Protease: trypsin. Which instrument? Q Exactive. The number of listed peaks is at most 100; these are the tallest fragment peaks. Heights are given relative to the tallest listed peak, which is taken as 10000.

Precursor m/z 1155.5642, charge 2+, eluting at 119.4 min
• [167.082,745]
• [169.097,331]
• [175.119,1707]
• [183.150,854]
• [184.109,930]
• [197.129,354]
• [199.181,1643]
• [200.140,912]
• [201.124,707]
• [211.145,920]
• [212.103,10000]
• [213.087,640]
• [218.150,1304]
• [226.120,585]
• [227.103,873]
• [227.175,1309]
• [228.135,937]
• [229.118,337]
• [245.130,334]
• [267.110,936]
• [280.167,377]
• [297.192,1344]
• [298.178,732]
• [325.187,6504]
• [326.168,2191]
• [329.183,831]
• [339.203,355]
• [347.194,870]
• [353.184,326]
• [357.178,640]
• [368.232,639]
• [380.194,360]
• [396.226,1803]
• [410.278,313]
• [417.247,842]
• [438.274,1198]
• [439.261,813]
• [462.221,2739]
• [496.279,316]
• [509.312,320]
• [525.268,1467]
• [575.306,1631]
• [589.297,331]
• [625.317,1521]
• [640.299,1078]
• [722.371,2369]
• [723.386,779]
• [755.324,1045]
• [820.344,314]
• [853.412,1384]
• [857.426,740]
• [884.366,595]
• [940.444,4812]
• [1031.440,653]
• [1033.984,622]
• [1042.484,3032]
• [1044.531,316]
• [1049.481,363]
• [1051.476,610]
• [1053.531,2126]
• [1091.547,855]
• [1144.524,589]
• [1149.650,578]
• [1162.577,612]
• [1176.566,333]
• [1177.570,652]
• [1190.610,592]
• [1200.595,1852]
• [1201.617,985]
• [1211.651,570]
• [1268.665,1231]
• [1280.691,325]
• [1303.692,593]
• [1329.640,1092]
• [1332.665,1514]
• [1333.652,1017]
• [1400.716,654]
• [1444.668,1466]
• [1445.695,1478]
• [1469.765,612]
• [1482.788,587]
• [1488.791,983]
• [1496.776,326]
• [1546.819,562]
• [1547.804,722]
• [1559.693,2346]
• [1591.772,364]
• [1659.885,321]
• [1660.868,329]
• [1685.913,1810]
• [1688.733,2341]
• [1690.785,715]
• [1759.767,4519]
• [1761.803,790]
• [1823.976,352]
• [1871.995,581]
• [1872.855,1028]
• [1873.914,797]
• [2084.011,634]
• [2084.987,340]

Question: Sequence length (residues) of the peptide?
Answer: The peptide is 20 residues long.

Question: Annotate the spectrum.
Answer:
y2 +AK: 218.150
y3 +E: 347.194
y4 +D: 462.221
y5 +I: 575.306
y6 +F: 722.371
y7 +M: 853.412
y8 +S: 940.444
y9 +I: 1053.531
y10 +F: 1200.595
y11 +E: 1329.640
y12 +D: 1444.668
y13 +D: 1559.693
y14 +E: 1688.733
y15 +A: 1759.767
y16 +I: 1872.855
y18++ +PN: 1042.484
b2 +IL: 227.175
b4 +PN: 438.274
y2-H2O: 200.140
y2-NH3: 201.124
y3-H2O: 329.183
a2: 199.181
a4: 410.278
internal-LPN: 325.187
internal-PNIA: 396.226
internal-PNIAE: 525.268

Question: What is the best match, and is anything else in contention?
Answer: ILPNIAEDDEFISMFIDEAK
Reliability: 0.99
Could also be: none in contention

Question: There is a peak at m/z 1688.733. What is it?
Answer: m/z 1688.733 is assigned as y14, that is, the last 14 residues (EDDEFISMFIDEAK), charge 1+.

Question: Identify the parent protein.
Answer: Serine/threonine protein kinase (MXAN_5696, Q1D0I9), residues 50 to 69.